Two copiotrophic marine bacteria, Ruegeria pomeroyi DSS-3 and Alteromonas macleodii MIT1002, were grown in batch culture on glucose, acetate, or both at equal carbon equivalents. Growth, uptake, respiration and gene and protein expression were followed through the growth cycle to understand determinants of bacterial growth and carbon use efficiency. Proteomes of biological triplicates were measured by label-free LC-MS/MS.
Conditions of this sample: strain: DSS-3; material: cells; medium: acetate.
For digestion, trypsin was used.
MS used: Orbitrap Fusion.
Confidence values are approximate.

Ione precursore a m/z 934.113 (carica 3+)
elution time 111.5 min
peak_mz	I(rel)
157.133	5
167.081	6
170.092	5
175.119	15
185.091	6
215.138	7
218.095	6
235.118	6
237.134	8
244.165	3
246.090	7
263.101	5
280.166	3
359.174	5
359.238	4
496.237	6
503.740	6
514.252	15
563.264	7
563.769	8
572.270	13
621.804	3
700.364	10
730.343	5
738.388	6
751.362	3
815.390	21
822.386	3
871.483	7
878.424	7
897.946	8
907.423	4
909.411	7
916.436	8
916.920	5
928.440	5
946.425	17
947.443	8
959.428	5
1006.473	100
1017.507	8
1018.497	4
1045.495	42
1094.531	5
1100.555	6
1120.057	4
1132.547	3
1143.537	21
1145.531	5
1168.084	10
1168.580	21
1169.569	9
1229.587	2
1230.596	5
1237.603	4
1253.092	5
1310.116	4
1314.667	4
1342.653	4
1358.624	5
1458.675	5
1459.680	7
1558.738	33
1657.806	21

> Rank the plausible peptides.
VSIREDDMVPSITDVHPSANWFER
Est. probability: 99%
Other candidates: n/a

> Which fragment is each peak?
167.081	internal PS-H2O
175.119	y1
185.091	internal PS
215.138	internal IT
235.118	internal HP
237.134	internal VH
503.740	y8(2+)
514.252	b9-H2O(2+)
563.264	b10-NH3(2+)
563.769	b10-NH3(2+)+i
572.270	y9(2+)
621.804	y10(2+)
700.364	b6
815.390	b7
822.386	y6
878.424	y15(2+)
897.946	b16(2+)
909.411	y7
928.440	precursor-NH3(3+)
946.425	b8
1006.473	y8
1017.507	a9
1045.495	b9
1143.537	y9
1229.587	b11
1314.667	a12
1342.653	b12
1458.675	y12
1459.680	y12+i
1558.738	b14
1657.806	b15

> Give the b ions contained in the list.
b6, b7, b8, b9, b11, b12, b14, b15 and b16.